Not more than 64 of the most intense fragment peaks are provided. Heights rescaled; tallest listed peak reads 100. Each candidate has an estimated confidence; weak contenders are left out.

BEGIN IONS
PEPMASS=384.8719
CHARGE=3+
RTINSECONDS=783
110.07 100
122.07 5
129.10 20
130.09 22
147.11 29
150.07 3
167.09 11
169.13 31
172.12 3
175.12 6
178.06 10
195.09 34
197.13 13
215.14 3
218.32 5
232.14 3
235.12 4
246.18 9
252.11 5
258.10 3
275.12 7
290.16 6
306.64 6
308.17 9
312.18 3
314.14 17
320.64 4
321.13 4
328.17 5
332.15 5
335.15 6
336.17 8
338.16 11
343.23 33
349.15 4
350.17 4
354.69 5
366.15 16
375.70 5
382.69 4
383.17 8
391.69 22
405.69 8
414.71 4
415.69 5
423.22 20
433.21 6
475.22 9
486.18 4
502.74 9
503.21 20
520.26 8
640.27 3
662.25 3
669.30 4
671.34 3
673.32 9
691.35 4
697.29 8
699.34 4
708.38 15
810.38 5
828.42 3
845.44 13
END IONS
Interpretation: LGHHGGNHPVK
Assignment confidence: 99%
Modified residues: none
Molecular formula: C50H77N19O13
Theoretical neutral mass: 1151.5948 Da
Error: -0.8 ppm
Matched intensity: 67%
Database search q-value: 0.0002
Precursor neutral mass: 1151.594 Da
Order taken from the database: G5-N7
Fragment matches:
- 147.11: y1
- 246.18: y2
- 343.23: y3
- 172.12: y3²⁺
- 708.38: y7
- 354.69: y7²⁺
- 845.44: y8
- 423.22: y8²⁺
- 328.17: y9³⁺
- 520.26: y10²⁺
- 308.17: b3
- 673.32: b7
- 810.38: b8
- 405.69: b8²⁺
- 129.10: y1-H2O
- 130.09: y1-NH3
- 691.35: y7-NH3
- 828.42: y8-NH3
- 414.71: y8-NH3²⁺
- 290.16: b3-H2O
- 167.09: int GH-CO
- 169.13: int PV-CO
- 195.09: int GH
- 197.13: int PV
- 235.12: int HP
- 252.11: int NH
- 275.12: int HH
- 332.15: int GHH
- 366.15: int HGGN
- 110.07: imm. H

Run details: The protease used was trypsin. Instrument used: Q Exactive.